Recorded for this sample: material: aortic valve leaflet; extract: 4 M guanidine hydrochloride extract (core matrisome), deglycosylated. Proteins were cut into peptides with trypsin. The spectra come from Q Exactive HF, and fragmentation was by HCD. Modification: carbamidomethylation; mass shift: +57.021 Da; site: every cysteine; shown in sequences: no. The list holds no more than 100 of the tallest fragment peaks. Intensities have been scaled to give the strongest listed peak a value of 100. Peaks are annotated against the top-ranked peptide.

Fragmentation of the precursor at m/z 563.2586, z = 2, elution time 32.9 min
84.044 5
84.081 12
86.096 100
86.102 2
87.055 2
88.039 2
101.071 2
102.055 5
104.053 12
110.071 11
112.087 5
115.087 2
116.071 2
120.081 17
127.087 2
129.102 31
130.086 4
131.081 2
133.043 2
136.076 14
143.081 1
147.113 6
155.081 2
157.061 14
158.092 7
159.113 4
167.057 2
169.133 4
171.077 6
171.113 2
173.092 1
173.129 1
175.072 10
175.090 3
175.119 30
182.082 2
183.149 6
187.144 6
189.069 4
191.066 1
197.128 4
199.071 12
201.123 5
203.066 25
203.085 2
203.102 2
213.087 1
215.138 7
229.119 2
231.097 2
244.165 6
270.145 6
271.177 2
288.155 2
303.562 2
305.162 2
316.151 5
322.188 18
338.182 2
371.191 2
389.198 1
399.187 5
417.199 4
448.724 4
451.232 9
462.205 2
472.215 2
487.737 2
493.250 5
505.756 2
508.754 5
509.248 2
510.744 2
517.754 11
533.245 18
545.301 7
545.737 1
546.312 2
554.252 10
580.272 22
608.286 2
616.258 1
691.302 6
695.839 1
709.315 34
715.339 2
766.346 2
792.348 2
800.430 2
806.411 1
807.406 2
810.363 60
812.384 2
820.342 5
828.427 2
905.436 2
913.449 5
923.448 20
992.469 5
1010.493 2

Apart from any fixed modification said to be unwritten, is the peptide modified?
Nope.

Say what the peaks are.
{"y1": 175.119, "y2": 322.188, "y3": 451.232, "y4": 580.272, "y5": 709.315, "y6": 810.363, "y7": 923.448, "b2": 203.066, "b3": 316.151, "b4": 417.199, "y1-NH3": 158.092, "y2-NH3": 305.162, "y5-H2O": 691.302, "y6-H2O": 792.348, "y7-H2O": 905.436, "b4-H2O": 399.187, "a2": 175.072, "a3": 288.155, "precursor-H2O^2": 554.252, "internal LT-CO": 187.144, "internal LT-H2O": 197.128, "internal DL-CO": 201.123, "internal TE-CO": 203.102, "internal TE-H2O": 213.087, "internal LT": 215.138, "internal DL": 229.119, "internal TE": 231.097, "immonium E-H2O": 84.044, "immonium L/I": 86.096, "immonium D": 88.039, "immonium E": 102.055, "immonium R-NH3": 112.087, "immonium F": 120.081}

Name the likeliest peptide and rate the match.
SDLTEEEFR
Conf.: 99%
Also possible: n/a

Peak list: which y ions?
y1, y2, y3, y4, y5, y6 and y7.

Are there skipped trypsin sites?
No.